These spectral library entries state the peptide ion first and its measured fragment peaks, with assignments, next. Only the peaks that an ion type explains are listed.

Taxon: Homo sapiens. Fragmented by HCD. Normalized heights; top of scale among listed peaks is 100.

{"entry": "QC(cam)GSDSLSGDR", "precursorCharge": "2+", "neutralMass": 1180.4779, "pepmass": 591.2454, "msms": [[84.045, 11, "imm Q-17"], [86.097, 2, "imm L/I"], [101.071, 10, "a1"], [133.043, 3, "imm C(cam)"], [145.061, 3, "int GS"], [175.118, 25, "y1"], [258.144, 3, "int LSG"], [271.085, 6, "b2-18"], [272.068, 24, "b2-17"], [289.095, 9, "b2"], [329.087, 9, "b3-17"], [347.165, 15, "y3"], [416.122, 6, "b4-17"], [434.198, 36, "y4"], [530.163, 8, "b5-18"], [531.150, 6, "b5-17"], [547.281, 15, "y5"], [582.239, 100, "prec-18(2+)"], [618.180, 7, "b6-17"], [634.313, 35, "y6"], [731.331, 3, "y7-18"], [749.336, 17, "y7"], [836.369, 9, "y8"], [875.384, 3, "y9-18"], [893.392, 34, "y9"], [989.360, 3, "b10-18"], [1053.419, 3, "y10"], [1054.428, 3, "y10 13C"]]}
Confidence in the match: secure, 99%